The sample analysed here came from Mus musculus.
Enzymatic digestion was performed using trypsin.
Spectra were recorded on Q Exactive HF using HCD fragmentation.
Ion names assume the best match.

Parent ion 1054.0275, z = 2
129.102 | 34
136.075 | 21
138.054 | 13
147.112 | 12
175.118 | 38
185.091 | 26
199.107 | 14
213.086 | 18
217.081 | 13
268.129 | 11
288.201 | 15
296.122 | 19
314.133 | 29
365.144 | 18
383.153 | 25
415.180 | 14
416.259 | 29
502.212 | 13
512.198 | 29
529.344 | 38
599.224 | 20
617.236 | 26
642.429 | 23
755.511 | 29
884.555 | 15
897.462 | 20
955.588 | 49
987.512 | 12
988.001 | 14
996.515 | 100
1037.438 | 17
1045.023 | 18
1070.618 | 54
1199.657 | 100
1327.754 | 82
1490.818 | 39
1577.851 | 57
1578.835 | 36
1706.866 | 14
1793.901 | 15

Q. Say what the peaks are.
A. 175.118 y_1; 288.201 y_2; 416.259 y_3; 529.344 y_4; 642.429 y_5; 755.511 y_6; 884.555 y_7; 955.588 y_8; 1070.618 y_9; 1199.657 y_10; 1327.754 y_11; 1490.818 y_12; 1577.851 y_13; 897.462 y_15++; 996.515 y_17++; 213.086 b_2; 314.133 b_3; 617.236 b_6; 1037.438 b_9; 987.512 y_17-H2O++; 988.001 y_17-NH3++; 296.122 b_3-H2O; 383.153 b_4-H2O; 512.198 b_5-H2O; 599.224 b_6-H2O; 185.091 a_2; 1045.023 precursor-H2O++; 199.107 internal-PT; 217.081 internal-SE; 415.180 internal-PTSE; 502.212 internal-PTSES; 136.075 imm Y

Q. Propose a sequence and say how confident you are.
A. DPTSESYKEDAELLLQIR, probability 99%

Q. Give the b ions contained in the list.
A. b2, b3, b6 and b9.

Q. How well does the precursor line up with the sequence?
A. By calculation the m/z is 1054.0313, which means an error of -3.6 ppm.

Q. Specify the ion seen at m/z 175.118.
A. m/z 175.118 is assigned as y_1, that is, the last residue (R), charge 1+.

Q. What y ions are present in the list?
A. y1, y2, y3, y4, y5, y6, y7, y8, y9, y10, y11, y12, y13, y15 and y17.